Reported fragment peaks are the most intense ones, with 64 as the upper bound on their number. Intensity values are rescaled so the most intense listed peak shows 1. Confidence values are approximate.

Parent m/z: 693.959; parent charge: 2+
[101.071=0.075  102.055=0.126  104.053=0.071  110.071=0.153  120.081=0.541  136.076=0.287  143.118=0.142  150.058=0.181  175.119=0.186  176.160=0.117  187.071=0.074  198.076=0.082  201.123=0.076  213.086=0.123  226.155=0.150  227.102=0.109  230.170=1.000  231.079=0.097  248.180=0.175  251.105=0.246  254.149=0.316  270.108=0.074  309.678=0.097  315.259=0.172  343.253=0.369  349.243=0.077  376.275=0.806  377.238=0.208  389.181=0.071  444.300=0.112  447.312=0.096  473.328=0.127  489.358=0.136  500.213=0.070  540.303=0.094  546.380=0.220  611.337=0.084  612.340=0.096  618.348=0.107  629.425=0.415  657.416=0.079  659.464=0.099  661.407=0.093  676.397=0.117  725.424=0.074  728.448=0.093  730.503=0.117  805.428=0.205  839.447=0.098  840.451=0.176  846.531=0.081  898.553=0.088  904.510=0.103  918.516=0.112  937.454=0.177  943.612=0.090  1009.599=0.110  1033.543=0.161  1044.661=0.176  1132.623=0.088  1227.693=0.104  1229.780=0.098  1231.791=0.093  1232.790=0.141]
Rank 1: EAVK[TMT6plex]ALGLK[TMT6plex]
Assignment confidence: likely
Close rivals: [TMT6plex]-LWRRGIK[TMT6plex] (unlikely)
Another sequence also explains some of the peaks.
Fragment ions (first sequence): {"y1": 376.275, "y2": 489.358, "y3": 546.380, "y4": 659.464, "y5": 730.503, "b4": 657.416, "b5": 728.448, "b7": 898.553, "a1": 102.055, "intact tag": 230.170}

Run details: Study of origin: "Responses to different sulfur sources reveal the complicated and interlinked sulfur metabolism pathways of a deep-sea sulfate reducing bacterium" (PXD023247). The sample was sourced from Oceanidesulfovibrio marinus. Sample conditions: run type: fraction series; strain: CS1; material: cells. The sample was digested using trypsin. Fragment spectra were generated by HCD and measured on Q Exactive Plus.